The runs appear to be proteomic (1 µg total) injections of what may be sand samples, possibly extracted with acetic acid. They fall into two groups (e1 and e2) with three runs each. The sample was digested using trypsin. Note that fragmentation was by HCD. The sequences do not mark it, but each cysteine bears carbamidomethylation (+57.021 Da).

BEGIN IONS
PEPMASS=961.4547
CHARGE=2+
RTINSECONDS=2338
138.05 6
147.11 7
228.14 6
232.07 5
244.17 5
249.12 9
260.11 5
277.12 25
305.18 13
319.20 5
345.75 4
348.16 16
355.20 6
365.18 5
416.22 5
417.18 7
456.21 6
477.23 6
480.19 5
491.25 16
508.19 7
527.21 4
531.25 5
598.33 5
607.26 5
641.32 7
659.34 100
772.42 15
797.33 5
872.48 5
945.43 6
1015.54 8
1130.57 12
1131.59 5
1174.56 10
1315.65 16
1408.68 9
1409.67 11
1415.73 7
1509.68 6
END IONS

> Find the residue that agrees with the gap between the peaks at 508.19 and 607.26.
The gap equals 99.07 and corresponds to valine (V), which has a residue mass of 99.07.

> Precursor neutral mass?
Computed: 1920.895 Da. Method: (m/z − 1.00728) × 2.

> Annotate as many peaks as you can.
y1 +K 147.11, y3 +TG 305.18, y5 +GE 491.25, y7 +PA 659.34, y8 +I 772.42, y11 +GSV 1015.54, y12 +D 1130.57, y14 +GQ 1315.65, b2 +FE 277.12, b3 +A 348.16, b4 +C 508.19, b5 +V 607.26, y4-18 416.22, y7-18 641.32, a2 249.12, a4 480.19, AC internal 232.07, CV internal 260.11, PAGET internal 456.21

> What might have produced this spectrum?
  FEACVGQDGSVIPAGETGK: 0.99

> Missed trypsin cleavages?
Zero.